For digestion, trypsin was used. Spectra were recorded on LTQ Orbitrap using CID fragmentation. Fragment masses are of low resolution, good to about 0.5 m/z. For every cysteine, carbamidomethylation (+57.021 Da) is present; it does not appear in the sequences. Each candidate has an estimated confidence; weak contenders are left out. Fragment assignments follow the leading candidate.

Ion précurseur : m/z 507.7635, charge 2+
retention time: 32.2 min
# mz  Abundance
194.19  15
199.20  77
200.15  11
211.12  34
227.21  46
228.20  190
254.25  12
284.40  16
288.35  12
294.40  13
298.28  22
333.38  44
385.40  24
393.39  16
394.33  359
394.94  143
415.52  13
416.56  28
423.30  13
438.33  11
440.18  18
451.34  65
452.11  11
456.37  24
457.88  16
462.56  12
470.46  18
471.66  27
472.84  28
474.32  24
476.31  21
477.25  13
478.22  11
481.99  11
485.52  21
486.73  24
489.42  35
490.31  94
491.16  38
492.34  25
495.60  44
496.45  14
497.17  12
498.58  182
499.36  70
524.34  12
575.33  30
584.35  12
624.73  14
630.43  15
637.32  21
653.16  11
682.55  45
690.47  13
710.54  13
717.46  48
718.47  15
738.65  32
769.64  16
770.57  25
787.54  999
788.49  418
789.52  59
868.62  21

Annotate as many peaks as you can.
{"a2": 199.20, "b2": 227.21, "b3": 298.28, "y2": 333.38, "b4": 385.40, "y6++": 394.94, "y7++": 451.34, "parent-H2O++": 498.58, "b6": 682.55, "y5": 717.46, "y5 isotope": 718.47, "y6-H2O": 770.57, "y6": 788.49, "y6 isotope": 789.52, "b7": 868.62}

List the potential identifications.
LIASCHWK (98%)

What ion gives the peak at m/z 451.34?
That's y7++ at m/z 451.34, in other words the last 7 residues (IASCHWK), charge 2+.